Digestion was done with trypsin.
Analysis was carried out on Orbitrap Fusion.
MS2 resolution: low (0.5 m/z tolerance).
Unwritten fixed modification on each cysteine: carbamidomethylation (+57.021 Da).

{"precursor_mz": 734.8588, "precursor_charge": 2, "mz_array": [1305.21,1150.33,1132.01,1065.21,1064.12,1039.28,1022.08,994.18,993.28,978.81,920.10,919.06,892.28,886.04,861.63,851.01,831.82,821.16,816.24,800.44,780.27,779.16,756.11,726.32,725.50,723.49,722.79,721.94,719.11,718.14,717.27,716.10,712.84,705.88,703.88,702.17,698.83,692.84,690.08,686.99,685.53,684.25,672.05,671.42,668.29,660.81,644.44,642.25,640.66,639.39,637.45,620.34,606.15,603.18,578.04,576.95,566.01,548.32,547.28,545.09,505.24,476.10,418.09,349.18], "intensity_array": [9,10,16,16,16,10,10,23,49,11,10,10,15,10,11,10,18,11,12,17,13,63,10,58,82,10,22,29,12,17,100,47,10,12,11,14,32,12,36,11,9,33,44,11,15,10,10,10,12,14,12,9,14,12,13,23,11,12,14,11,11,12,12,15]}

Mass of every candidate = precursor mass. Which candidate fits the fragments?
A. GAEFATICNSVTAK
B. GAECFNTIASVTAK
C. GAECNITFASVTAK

Best fit: A
In terms of matched b and y ions, the counts are 12 for A, 6 for B and 6 for C.

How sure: 0.99
What each peak is:
418.09  y(4)
476.10  b(5)
505.24  y(5)
576.95  b(6)
606.15  y(11) 2+
672.05  b(7)-H2O
690.08  b(7)
725.50  prec-H2O 2+
779.16  y(7)
780.27  y(7) isotope
892.28  y(8)
993.28  y(9)
994.18  y(9) isotope
1150.33  b(11)